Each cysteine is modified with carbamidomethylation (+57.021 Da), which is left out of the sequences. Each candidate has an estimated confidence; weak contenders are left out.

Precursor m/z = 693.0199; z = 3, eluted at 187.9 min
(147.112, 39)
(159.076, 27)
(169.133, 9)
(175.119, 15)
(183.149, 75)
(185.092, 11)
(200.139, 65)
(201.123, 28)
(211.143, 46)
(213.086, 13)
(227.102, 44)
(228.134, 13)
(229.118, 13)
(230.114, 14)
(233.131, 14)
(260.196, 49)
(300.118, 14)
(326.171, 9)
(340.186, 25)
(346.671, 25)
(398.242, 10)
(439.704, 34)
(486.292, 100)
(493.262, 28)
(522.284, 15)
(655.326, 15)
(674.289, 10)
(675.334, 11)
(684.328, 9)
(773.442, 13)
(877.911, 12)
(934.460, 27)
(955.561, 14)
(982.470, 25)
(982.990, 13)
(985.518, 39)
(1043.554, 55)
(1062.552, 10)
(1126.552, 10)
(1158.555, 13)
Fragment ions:
147.112  y1 +K
260.196  y2 +I
486.292  y4 +PE
773.442  y7 +SSI
985.518  y9 +PD
493.262  y9²⁺
655.326  y18³⁺
211.143  b2 +LP
183.149  a2
185.092  internal PD-CO
201.123  internal SI
213.086  internal PD
227.102  internal PE
229.118  internal ID
230.114  internal TQ
300.118  internal PDS
326.171  internal PID
340.186  internal IPE
Ranked matches:
1) LPIDTQHADTPDSSIPEIK, probable, 90%
Modifications: none; Elemental formula: C90H145N23O33; Calculated monoisotopic mass: 2076.0375 Da; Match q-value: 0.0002; Neutral mass: 2076.038 Da

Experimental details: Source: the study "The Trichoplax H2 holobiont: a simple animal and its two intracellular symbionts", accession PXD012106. Species: Trichoplax sp. H2. Sample conditions: material: whole animals. Digestion was done with trypsin. Instrument: Q Exactive (fragmentation by HCD).